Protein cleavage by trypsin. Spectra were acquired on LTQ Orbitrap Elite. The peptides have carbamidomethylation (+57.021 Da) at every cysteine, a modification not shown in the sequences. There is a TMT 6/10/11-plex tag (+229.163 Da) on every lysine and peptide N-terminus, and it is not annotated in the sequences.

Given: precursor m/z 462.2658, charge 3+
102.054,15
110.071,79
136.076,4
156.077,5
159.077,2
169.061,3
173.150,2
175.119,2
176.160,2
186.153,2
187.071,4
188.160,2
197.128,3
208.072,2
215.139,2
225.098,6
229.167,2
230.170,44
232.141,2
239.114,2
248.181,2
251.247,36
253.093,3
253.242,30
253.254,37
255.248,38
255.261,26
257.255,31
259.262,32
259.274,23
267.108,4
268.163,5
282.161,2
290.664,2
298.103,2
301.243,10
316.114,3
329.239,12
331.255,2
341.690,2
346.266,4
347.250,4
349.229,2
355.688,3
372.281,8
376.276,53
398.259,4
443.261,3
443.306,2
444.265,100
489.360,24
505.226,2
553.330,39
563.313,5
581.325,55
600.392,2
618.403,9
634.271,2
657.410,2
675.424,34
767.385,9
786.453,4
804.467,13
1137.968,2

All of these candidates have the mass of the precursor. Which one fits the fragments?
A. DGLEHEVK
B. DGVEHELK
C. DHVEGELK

DHVEGELK, choice C. Match counts for b and y ions: 1 for A, 4 for B and 8 for C.

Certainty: 85%
Alternatives: DVHEGELK (confidence 10%)
Fragment ions under the best match: y(1) (376.276), y(2) (489.360), y(3) (618.403), y(4) (675.424), y(5) (804.467), b(3) (581.325), b(4)(2+) (355.688), b(5) (767.385), y(3)-H2O (600.392), y(4)-H2O (657.410), y(5)-H2O (786.453), b(3)-H2O (563.313), b(3)-H2O(2+) (282.161), a(3) (553.330), internal-EGE-H2O (298.103), internal-EGE (316.114), Imm-E (102.054), Imm-H (110.071), cleaved tag (230.170)